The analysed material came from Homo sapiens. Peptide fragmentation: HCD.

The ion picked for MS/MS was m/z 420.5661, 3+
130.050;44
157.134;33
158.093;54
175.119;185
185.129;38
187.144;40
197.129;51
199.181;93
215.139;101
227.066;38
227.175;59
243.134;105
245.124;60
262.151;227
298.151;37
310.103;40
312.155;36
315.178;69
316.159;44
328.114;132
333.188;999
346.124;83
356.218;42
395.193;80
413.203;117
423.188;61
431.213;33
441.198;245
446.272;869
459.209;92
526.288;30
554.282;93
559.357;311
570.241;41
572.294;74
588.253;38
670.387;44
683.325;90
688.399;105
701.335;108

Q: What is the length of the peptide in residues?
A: Its length is 11 residues.

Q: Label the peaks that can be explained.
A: 175.119 y1; 262.151 y2; 333.188 y3; 446.272 y4; 559.357 y5; 688.399 y6; 346.124 b3; 459.209 b4; 572.294 b5; 701.335 b6; 158.093 y1-17; 245.124 y2-17; 315.178 y3-18; 316.159 y3-17; 670.387 y6-18; 227.066 b2-18; 328.114 b3-18; 441.198 b4-18; 554.282 b5-18; 683.325 b6-18; 431.213 a4; 157.134 int(LA-28); 185.129 int(LA); 187.144 int(TL-28); 197.129 int(TL-18); 199.181 int(LI-28); 215.139 int(TL); 227.175 int(LI); 243.134 int(IE); 356.218 int(LIE)

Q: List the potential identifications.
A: EDTLIEILASR
Confidence: 99%

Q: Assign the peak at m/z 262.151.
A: The identity of the m/z 262.151 peak is y2: the last 2 residues (SR), charge 1+.